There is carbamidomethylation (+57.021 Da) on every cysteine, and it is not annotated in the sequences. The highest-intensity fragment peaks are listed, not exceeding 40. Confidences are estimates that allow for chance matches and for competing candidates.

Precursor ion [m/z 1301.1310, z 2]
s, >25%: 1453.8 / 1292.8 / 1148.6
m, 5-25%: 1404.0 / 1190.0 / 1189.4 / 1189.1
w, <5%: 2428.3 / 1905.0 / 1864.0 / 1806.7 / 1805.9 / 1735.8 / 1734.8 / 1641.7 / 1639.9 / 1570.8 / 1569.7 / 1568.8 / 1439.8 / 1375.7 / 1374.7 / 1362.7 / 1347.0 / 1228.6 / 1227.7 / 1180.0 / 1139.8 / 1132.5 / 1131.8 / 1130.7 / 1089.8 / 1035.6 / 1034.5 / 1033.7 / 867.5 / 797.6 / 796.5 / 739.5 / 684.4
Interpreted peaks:
739.5 y7+
796.5 y8+ +G
867.5 y9+ +A
1453.8 y14+
1568.8 y15+ +D
1189.1 y22++
684.4 b6+
1033.7 b9+ +MFA
1148.6 b10+ +D
1374.7 b12+ +PE
1734.8 b15+ +QTM
1805.9 b16+ +A
1228.6 b11-NH3+
797.6 y8+ isotope
1034.5 b9+ isotope
1375.7 b12+ isotope
1569.7 y15+ isotope
1735.8 b15+ isotope
1806.7 b16+ isotope
Peptide call: KPVTEEMFADPEQTMAGPVASPLR
Probability: 0.90
Other candidates: none found
Theoretical neutral mass: 2600.2615 Da
Mass error: -5.4 ppm
Bond coverage: 8 of 23
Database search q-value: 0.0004
Source protein: propanoyl-CoA C-acyltransferase (dsmv_3735, S7VE61)
Residues: 184-207
Organism: Desulfococcus multivorans
Stretches of unproven order: K1-P2, V3-E6, M7-A9, P11-E12, Q13-M15, P18-R24

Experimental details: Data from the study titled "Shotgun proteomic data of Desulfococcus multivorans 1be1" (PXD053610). The sample was obtained from Desulfococcus multivorans DSM 2059. Peptides were produced with trypsin as the protease. The measurements were made on Bruker Daltonics amaZon series. Expect fragment mass errors of up to 0.5 m/z.